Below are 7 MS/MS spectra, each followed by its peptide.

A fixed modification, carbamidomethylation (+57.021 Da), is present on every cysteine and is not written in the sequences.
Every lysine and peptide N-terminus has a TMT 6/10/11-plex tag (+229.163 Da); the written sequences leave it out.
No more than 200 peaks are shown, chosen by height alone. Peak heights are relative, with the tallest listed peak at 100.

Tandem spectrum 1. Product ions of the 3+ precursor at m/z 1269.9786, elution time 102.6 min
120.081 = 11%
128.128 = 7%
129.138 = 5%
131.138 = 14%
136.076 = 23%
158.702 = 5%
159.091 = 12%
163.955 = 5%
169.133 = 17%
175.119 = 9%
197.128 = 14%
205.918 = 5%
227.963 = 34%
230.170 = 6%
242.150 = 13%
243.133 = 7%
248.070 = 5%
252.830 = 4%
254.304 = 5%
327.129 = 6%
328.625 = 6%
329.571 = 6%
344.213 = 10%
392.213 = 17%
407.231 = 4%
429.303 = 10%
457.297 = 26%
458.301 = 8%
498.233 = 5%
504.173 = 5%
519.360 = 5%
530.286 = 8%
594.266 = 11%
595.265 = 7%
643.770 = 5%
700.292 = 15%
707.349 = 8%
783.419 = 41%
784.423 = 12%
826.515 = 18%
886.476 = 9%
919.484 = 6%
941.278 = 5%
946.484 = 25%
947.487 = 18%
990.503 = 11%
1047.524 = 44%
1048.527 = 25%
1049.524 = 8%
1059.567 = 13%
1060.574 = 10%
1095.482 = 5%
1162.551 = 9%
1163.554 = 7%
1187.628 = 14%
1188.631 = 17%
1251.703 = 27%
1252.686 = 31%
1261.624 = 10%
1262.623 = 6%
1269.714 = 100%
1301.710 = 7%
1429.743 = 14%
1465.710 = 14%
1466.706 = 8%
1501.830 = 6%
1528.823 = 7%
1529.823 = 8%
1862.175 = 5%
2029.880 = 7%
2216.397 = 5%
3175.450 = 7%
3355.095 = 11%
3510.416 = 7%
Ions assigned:
120.08,F immonium
128.13,reporter
129.14,reporter
131.14,reporter
136.08,Y immonium
159.09,W immonium
169.13,int VP-CO
175.12,y1
197.13,int VP
230.17,cleaved tag
242.15,int LQ
243.13,int LE
248.07,int CS
327.13,int PND
344.21,b1
429.30,a2
457.30,b2
458.30,b2 iso1
498.23,int PVWD
504.17,int WDSD
594.27,y5
595.27,y5 iso1
700.29,int PVWDSD
707.35,y6
783.42,b5
784.42,b5 iso1
946.48,b6
947.49,b6 iso1
990.50,y9
1047.52,y10
1048.53,y10 iso1
1049.52,y10 iso2
1059.57,b7
1060.57,b7 iso1
1162.55,y11
1163.55,y11 iso1
1187.63,b8
1188.63,b8 iso1
1261.62,y12
1262.62,y12 iso1
1429.74,b10
1465.71,y14
1466.71,y14 iso1
1528.82,b11
1529.82,b11 iso1
First choice: NLPNDYLQLEVPVWDSDIGFVDGPSVLATCSR picked at isotope +2 0.90
Precursor neutral mass: 3806.914 Da (M+2 peak)

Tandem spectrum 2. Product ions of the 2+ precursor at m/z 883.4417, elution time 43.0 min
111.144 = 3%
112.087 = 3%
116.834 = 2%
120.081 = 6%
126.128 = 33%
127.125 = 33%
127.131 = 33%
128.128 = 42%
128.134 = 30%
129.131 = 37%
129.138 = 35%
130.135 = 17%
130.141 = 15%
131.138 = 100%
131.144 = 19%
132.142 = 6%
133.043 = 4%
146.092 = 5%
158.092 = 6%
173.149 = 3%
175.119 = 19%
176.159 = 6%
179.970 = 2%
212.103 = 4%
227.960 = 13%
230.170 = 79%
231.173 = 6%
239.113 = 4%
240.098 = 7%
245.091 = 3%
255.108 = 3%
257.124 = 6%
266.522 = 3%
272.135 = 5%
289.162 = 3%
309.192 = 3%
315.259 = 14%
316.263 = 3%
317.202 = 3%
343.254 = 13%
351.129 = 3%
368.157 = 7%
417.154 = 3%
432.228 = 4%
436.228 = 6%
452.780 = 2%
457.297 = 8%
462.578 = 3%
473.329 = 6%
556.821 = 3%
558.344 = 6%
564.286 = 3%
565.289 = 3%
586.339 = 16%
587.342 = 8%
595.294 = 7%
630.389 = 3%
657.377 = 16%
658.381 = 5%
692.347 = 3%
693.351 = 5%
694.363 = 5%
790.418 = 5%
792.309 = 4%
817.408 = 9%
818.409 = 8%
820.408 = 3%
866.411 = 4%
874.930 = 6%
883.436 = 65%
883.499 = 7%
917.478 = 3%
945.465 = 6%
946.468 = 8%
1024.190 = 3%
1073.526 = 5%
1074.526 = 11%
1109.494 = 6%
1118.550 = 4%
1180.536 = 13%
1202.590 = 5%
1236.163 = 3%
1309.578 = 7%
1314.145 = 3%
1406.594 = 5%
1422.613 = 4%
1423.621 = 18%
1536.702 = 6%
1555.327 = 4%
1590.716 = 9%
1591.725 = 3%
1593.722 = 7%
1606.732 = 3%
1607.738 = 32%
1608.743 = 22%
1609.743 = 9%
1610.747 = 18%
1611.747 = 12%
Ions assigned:
112.09,R-NH3 immonium
120.08,F immonium
126.13,reporter
127.13,reporter
127.13,reporter
128.13,reporter
128.13,reporter
129.13,reporter
129.14,reporter
130.14,reporter
130.14,reporter
131.14,reporter
131.14,reporter
132.14,reporter iso1
133.04,C(cam) immonium
158.09,y1-NH3
175.12,y1
230.17,cleaved tag
231.17,cleaved tag iso1
272.14,y2-NH3
289.16,y2
315.26,a1
316.26,a1 iso1
343.25,b1
417.15,int CQQ
436.23,y3
457.30,b2
558.34,a3
564.29,y4
565.29,y4 iso1
586.34,b3
587.34,b3 iso1
657.38,b4
658.38,b4 iso1
692.35,y5
693.35,y5 iso1
817.41,b5
818.41,b5 iso1
820.41,y6
945.47,b6
946.47,b6 iso1
1073.53,b7
1074.53,b7 iso1
1422.61,y11
1423.62,y11 iso1
First choice: LNEACQQQQFNR picked at isotope +1 0.90; or LNEACQQ(+0.98)QQFNR 0.05
Precursor neutral mass: 1764.869 Da (M+1 peak)

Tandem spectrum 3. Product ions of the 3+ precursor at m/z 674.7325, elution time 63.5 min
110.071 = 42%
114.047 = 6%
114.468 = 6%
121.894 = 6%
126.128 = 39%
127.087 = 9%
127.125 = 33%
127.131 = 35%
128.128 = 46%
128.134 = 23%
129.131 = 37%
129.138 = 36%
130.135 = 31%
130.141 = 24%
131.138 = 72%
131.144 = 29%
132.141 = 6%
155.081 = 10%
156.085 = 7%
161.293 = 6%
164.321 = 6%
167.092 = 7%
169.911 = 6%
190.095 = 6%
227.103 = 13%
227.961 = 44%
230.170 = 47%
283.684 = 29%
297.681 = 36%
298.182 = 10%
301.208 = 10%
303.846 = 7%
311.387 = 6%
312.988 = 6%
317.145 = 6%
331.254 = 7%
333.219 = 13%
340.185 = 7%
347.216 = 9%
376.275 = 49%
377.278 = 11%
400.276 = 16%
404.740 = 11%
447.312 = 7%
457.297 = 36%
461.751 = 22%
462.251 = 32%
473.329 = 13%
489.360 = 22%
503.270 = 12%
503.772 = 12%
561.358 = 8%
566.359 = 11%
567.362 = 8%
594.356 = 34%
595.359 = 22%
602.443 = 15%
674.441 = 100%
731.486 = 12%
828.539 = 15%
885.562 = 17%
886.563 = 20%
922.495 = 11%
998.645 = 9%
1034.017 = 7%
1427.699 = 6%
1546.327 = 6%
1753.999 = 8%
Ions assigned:
110.07,H immonium
126.13,reporter
127.09,int GP-CO
127.13,reporter
127.13,reporter
128.13,reporter
128.13,reporter
129.13,reporter
129.14,reporter
130.14,reporter
130.14,reporter
131.14,reporter
131.14,reporter
132.14,reporter iso1
155.08,int GP
227.10,int PE
230.17,cleaved tag
297.68,b4^2
298.18,b4^2 iso1
301.21,b1
340.19,int PEL
347.22,b5^2
376.28,y1
377.28,y1 iso1
400.28,b2
457.30,b3
461.75,b7^2
462.25,b7^2 iso1
489.36,y2
503.27,b8-H2O^2
503.77,b8-H2O^2 iso1
566.36,a4
567.36,a4 iso1
594.36,b4
595.36,b4 iso1
602.44,y3
731.49,y4
828.54,y5
885.56,y6
886.56,y6 iso1
922.50,b7
998.65,y7
First choice: AVGHVNDTLGPELIK picked at isotope +1 0.99
Precursor neutral mass: 2021.176 Da (M+1 peak)

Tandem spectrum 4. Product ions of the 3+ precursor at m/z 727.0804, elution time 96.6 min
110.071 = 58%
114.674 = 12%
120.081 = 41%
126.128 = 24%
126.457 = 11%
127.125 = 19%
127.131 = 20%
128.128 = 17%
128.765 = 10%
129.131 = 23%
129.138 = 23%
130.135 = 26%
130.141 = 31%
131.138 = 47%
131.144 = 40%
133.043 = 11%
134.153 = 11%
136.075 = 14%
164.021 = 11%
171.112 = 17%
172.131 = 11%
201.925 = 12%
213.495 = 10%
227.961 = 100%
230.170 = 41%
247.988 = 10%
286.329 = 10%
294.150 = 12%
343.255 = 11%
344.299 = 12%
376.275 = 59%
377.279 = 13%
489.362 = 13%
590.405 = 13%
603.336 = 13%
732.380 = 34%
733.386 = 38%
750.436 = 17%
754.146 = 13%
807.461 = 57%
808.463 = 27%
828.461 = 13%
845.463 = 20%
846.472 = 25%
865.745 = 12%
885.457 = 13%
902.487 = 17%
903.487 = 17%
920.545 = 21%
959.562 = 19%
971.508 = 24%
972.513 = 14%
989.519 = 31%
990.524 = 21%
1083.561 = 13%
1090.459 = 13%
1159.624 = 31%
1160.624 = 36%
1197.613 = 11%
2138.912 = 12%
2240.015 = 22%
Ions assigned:
126.13,reporter
127.13,reporter
127.13,reporter
128.13,reporter
129.13,reporter
129.14,reporter
130.14,reporter
130.14,reporter
131.14,reporter
131.14,reporter
133.04,C(cam) immonium
230.17,cleaved tag
343.26,b1
376.28,y1
377.28,y1 iso1
489.36,y2
590.41,y3
603.34,b3
732.38,b4
733.39,b4 iso1
750.44,y4
807.46,y5
808.46,y5 iso1
845.46,b5
846.47,b5 iso1
902.49,b6
903.49,b6 iso1
920.55,y6
971.51,b7-H2O
972.51,b7-H2O iso1
989.52,b7
990.52,b7 iso1
1159.62,b9
1160.62,b9 iso1
First choice: IMEEIGSLGVLGCTIK picked at isotope +1 0.99
Precursor neutral mass: 2178.219 Da (M+1 peak)

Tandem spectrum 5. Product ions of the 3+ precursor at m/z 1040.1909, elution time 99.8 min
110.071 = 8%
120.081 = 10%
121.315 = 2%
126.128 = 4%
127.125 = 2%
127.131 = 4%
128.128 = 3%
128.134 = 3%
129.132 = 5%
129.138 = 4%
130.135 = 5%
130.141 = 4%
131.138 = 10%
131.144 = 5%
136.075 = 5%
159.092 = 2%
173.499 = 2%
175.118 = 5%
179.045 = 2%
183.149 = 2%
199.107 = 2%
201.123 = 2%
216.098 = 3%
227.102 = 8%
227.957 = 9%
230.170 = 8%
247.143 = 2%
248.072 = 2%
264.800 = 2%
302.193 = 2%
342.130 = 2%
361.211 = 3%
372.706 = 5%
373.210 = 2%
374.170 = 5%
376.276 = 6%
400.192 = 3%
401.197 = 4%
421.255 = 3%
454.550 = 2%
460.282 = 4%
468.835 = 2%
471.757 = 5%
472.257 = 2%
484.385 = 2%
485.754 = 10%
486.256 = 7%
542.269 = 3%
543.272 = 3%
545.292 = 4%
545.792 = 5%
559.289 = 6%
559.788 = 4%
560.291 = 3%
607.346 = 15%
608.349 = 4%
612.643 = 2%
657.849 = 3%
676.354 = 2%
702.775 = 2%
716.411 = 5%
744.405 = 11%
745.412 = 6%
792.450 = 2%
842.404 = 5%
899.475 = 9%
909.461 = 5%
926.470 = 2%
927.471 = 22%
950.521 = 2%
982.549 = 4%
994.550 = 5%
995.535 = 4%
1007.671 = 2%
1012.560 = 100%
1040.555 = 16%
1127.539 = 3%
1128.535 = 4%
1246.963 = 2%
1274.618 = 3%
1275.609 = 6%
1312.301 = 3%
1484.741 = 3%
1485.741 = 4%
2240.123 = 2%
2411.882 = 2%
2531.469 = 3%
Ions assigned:
110.07,H immonium
120.08,F immonium
126.13,reporter
127.13,reporter
127.13,reporter
128.13,reporter
128.13,reporter
129.13,reporter
129.14,reporter
130.14,reporter
130.14,reporter
131.14,reporter
131.14,reporter
136.08,Y immonium
175.12,y1
230.17,cleaved tag
361.21,b1
372.71,b4^2
373.21,b4^2 iso1
374.17,int PEF
421.26,y3
460.28,b2
472.26,int NPLF
485.75,b6^2
486.26,b6^2 iso1
559.29,b7^2
559.79,b7^2 iso1
560.29,b7^2 iso2
607.35,b3
608.35,b3 iso1
716.41,a4
744.41,b4
745.41,b4 iso1
842.40,y6
1127.54,y9
1128.54,y9 iso1
1484.74,y12
1485.74,y12 iso1
First choice: MVFHPEFLTSTNPLFGIDYEEFVR picked at isotope +1 0.98
Precursor neutral mass: 3117.551 Da (M+1 peak)

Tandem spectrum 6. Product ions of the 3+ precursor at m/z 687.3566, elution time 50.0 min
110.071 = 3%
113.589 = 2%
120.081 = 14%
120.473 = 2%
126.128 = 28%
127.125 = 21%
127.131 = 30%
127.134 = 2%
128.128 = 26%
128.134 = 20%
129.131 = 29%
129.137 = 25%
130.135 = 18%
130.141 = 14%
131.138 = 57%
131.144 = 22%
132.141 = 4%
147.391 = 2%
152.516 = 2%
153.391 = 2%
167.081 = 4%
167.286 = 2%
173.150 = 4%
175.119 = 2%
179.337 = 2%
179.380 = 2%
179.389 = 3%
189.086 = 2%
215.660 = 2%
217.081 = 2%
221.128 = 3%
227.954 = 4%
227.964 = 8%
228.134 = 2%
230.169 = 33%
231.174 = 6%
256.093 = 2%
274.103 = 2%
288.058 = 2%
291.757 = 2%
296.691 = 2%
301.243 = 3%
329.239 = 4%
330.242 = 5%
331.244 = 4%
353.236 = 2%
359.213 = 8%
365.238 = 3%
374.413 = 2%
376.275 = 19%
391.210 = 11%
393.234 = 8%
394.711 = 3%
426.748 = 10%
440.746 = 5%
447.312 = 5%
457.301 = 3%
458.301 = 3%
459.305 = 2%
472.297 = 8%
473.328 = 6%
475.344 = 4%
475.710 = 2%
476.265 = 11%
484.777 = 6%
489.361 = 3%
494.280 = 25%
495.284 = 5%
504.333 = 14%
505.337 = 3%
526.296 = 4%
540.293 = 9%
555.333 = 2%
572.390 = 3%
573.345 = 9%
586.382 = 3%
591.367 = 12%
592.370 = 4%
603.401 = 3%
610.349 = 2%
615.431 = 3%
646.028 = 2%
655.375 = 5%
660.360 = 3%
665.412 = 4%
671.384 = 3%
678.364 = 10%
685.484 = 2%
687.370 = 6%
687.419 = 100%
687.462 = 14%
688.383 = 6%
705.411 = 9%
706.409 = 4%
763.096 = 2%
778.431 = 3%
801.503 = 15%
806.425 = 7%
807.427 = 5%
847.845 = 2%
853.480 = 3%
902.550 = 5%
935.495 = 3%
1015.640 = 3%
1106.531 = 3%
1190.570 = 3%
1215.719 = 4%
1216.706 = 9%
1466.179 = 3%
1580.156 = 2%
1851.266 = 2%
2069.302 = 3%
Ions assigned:
120.08,F immonium
126.13,reporter
127.13,reporter
127.13,reporter
127.13,reporter
128.13,reporter
128.13,reporter
129.13,reporter
129.14,reporter
130.14,reporter
130.14,reporter
131.14,reporter
131.14,reporter
132.14,reporter iso1
230.17,cleaved tag
231.17,cleaved tag iso1
256.09,int GDT-H2O
274.10,int GDT
365.24,a1
376.28,y1
393.23,b1
447.31,y2
494.28,b2
495.28,b2 iso1
504.33,y3
505.34,y3 iso1
591.37,y4
592.37,y4 iso1
660.36,b4-H2O
678.36,b4
705.41,y5
706.41,y5 iso1
778.43,a5
806.43,b5
807.43,b5 iso1
1106.53,b8
First choice: YTPSQQGDTFNSGAK picked at isotope +1 0.99
Precursor neutral mass: 2059.048 Da (M+1 peak)

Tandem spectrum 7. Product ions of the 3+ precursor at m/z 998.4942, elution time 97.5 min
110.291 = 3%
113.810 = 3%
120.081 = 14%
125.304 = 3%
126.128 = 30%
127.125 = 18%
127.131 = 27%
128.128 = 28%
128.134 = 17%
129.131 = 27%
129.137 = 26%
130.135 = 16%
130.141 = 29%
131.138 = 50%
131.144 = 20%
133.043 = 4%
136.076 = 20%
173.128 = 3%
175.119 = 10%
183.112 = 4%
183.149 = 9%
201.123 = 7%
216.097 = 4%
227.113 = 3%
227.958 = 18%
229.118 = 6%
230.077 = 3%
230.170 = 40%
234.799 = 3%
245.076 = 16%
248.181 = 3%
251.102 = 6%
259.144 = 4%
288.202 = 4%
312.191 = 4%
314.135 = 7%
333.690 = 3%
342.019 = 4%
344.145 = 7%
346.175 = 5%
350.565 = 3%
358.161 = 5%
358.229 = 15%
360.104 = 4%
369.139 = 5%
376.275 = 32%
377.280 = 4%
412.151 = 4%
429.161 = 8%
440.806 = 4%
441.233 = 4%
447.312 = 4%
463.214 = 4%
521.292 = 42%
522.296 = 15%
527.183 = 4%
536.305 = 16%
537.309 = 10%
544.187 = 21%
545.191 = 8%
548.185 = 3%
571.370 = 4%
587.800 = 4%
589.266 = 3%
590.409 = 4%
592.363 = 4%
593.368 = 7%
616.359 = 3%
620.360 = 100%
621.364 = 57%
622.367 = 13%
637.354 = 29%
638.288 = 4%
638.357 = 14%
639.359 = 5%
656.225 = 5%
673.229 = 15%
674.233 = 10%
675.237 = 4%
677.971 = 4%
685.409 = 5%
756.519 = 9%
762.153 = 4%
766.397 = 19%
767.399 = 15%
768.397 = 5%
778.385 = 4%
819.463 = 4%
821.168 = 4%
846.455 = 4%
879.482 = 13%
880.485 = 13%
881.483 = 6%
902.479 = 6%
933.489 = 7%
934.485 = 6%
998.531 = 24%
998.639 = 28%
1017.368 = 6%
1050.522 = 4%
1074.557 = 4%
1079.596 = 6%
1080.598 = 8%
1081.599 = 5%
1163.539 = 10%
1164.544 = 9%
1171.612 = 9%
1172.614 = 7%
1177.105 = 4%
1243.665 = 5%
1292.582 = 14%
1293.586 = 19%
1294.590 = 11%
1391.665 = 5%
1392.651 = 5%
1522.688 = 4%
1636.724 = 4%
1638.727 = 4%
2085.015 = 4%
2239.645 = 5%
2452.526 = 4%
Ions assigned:
126.13,reporter
127.13,reporter
127.13,reporter
128.13,reporter
128.13,reporter
129.13,reporter
129.14,reporter
130.14,reporter
130.14,reporter
131.14,reporter
131.14,reporter
133.04,C(cam) immonium
136.08,Y immonium
173.13,int SL-CO
183.11,int SL-H2O
201.12,int SL
229.12,int EV
230.17,cleaved tag
245.08,int DE
251.10,int YS
314.14,int PTD
344.15,int DEV
358.16,int EVE
358.23,b1
360.10,int DDE
376.28,y1
377.28,y1 iso1
429.16,int PTDD
521.29,b2
522.30,b2 iso1
536.31,y2
537.31,y2 iso1
544.19,int PTDDD
545.19,int PTDDD iso1
592.36,a3
593.37,a3 iso1
620.36,b3
621.36,b3 iso1
622.37,b3 iso2
637.35,y3
638.36,y3 iso1
639.36,y3 iso2
673.23,int PTDDDE
674.23,int PTDDDE iso1
675.24,int PTDDDE iso2
766.40,y4
767.40,y4 iso1
768.40,y4 iso2
879.48,y5
880.49,y5 iso1
881.48,y5 iso2
933.49,b6
934.49,b6 iso1
1079.60,y7
1080.60,y7 iso1
1081.60,y7 iso2
1163.54,b8
1164.54,b8 iso1
1292.58,b9
1293.59,b9 iso1
1294.59,b9 iso2
First choice: QYVPTDDDEVEDLYSLLETCK picked at isotope +3 0.99
Precursor neutral mass: 2992.461 Da (M+3 peak)

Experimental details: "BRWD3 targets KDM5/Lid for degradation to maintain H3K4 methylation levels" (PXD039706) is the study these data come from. Source organism: Drosophila melanogaster. Experimental condition: material: embryos; time: 18-24 h after egg laying; extract: anti-HA immunoprecipitation; mixed conditions: BRWD3-HA IP and Oregon-R control IP, 3 replicates each. Digestion enzyme: trypsin. Data were collected with HCD fragmentation on Orbitrap Fusion.